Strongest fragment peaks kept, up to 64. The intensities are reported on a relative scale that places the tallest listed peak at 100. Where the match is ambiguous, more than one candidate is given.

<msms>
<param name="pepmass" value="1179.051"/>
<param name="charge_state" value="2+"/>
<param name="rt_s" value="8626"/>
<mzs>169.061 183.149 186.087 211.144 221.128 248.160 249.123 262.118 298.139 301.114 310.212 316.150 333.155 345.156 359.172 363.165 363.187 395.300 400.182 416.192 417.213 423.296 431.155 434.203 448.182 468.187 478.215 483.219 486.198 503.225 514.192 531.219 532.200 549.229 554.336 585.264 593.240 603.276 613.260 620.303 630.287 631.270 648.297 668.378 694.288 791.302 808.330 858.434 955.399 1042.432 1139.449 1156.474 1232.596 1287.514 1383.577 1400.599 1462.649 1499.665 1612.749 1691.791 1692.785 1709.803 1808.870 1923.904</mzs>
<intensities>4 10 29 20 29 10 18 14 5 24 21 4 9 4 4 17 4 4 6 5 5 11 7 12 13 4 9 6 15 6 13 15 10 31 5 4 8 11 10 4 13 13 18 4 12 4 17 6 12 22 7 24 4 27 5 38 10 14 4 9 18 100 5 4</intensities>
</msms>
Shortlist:
1. TFNADVPLVLMNSFNTDDDTK: 0.99
PTMs: none
Formula: C102H157N25O37S
Calculated mass: 2356.0893 Da
Intensity explained: 87%
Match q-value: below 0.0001
Organism: Dicentrarchus labrax
Fragment assignments:
183.15 → internal-PL-CO
186.09 → internal-NA
211.14 → internal-PL
221.13 → a_2
248.16 → y_2
249.12 → b_2
262.12 → internal-FN
301.11 → internal-NAD
310.21 → internal-VPL
333.16 → internal-FNA
345.16 → b_3-H2O
359.17 → internal-LMN
363.17 → b_3
363.19 → y_3
400.18 → internal-NADV
416.19 → b_4-H2O
423.30 → internal-PLVL
434.20 → b_4
448.18 → internal-FNAD
478.22 → y_4
531.22 → b_5-H2O
532.20 → b_5-NH3
549.23 → b_5
554.34 → internal-PLVLM
593.24 → y_5
620.30 → a_6
630.29 → b_6-H2O
631.27 → b_6-NH3
648.30 → b_6
668.38 → internal-PLVLMN
694.29 → y_6
791.30 → y_7-NH3
808.33 → y_7
858.43 → b_8
955.40 → y_8
1042.43 → y_9
1139.45 → y_10-NH3
1156.47 → y_10
1287.51 → y_11
1383.58 → y_12-NH3
1400.60 → y_12
1499.67 → y_13
1612.75 → y_14
1691.79 → y_15-H2O
1692.79 → y_15-NH3
1709.80 → y_15
1808.87 → y_16
1923.90 → y_17

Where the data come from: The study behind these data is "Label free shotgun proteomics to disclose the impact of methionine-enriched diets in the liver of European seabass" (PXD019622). The sample comes from Dicentrarchus labrax. Conditions of this sample: material: liver; time: 85 days of feeding. Digested with trypsin. Acquisition instrument: Q Exactive.